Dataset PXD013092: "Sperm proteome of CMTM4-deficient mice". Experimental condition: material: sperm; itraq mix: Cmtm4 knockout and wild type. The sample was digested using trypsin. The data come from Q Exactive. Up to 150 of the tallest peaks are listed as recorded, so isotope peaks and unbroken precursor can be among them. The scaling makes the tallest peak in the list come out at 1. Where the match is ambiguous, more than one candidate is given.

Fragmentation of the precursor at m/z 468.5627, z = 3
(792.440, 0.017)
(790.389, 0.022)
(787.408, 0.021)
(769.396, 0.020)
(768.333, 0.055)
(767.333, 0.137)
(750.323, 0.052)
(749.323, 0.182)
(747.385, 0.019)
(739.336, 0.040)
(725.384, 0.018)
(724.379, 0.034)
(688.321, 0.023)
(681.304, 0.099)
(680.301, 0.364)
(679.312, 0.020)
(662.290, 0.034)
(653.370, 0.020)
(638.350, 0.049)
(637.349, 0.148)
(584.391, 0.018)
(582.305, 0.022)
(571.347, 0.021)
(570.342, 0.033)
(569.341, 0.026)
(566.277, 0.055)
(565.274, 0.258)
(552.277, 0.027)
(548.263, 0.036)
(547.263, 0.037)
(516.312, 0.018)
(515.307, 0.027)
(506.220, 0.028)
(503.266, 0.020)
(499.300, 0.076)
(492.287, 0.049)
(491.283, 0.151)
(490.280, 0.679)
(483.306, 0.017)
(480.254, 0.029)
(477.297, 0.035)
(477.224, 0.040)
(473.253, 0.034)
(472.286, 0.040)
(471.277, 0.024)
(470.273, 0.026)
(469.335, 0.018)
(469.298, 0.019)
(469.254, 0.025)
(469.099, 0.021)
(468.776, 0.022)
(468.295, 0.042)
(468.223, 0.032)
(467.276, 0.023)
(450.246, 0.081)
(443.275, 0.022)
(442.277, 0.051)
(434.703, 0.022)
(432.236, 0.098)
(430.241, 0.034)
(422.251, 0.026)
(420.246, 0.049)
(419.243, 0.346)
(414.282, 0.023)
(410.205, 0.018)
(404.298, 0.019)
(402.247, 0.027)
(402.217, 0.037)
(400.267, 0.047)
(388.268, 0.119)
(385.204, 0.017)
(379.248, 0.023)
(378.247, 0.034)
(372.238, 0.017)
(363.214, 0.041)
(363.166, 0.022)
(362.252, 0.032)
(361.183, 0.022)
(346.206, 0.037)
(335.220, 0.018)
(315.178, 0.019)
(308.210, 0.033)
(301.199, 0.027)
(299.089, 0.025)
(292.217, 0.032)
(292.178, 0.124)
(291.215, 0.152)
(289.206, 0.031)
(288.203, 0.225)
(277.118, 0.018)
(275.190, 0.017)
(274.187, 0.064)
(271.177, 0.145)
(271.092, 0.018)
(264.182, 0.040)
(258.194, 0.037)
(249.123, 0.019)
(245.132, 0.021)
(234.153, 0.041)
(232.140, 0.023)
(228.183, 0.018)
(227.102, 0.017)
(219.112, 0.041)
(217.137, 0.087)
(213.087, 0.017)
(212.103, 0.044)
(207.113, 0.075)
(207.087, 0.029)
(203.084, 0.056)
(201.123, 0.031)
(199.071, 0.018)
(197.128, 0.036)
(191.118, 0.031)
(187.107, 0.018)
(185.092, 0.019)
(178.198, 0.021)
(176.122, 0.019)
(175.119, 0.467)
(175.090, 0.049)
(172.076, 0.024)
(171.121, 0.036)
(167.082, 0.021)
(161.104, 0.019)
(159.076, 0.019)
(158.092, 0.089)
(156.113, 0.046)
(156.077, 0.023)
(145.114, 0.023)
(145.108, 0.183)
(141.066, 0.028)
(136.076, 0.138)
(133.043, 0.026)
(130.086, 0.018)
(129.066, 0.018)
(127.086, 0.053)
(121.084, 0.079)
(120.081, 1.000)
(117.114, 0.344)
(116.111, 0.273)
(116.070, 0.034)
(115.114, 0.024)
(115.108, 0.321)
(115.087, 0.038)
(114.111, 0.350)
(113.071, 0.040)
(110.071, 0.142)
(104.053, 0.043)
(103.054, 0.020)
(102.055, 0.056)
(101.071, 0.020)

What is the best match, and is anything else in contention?
(itraq4)-FASDDSFAMIR
ID confidence: 99%

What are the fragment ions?
immonium M: 104.053
reporter ion: 114.111
reporter ion: 115.108
reporter ion: 115.114
reporter ion: 116.111
reporter ion: 117.114
immonium F: 120.081
immonium F isotope: 121.084
internal AS-H2O: 141.066
cleaved tag: 145.108
y1-NH3: 158.092
internal AS: 159.076
internal AM-CO: 175.090
y1: 175.119
y1 isotope: 176.122
internal FA-CO: 191.118
internal AM: 203.084
internal MI-CO: 217.137
internal FA: 219.112
internal MI: 245.132
a1: 264.182
y2-NH3: 271.177
y2: 288.203
y2 isotope: 289.206
b1: 292.178
a2: 335.220
b2: 363.214
y3-NH3: 402.217
y3: 419.243
y3 isotope: 420.246
a3: 422.251
b3-H2O: 432.236
b3: 450.246
y4-NH3: 473.253
y4: 490.280
y4 isotope: 491.283
y4 2nd isotope: 492.287
b4-H2O: 547.263
b4: 565.274
b4 isotope: 566.277
y5: 637.349
y5 isotope: 638.350
b5-H2O: 662.290
b5: 680.301
b5 isotope: 681.304
y6: 724.379
y6 isotope: 725.384
a6: 739.336
b6-H2O: 749.323
b6-H2O isotope: 750.323
b6: 767.333
b6 isotope: 768.333

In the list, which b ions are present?
b1, b2, b3, b4, b5 and b6.

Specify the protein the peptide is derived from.
Succinyl-CoA:3-ketoacid coenzyme A transferase 2A, mitochondrial (Oxct2a, Q9JJN4), residues 378 to 388; it is shared, with other genes numbering 1.

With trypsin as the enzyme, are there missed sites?
Missed sites: 0.